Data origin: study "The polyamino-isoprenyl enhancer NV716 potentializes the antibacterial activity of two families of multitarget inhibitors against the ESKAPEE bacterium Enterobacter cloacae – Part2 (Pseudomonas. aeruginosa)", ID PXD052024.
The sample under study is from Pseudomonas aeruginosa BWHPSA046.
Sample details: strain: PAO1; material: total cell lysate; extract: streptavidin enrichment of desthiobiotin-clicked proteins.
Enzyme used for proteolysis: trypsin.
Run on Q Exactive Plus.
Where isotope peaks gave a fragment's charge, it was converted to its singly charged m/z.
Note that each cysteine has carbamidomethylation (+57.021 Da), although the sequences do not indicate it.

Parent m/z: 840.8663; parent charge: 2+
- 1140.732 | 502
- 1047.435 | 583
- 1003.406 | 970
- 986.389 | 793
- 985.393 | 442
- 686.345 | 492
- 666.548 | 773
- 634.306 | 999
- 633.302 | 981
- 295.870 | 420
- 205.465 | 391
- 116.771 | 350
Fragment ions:
m/z 634.306: y5
m/z 1047.435: b9
Proposed sequence: QSAAMDAWWEAVCR (about even, 60%)
Observed mass: 1679.718 Da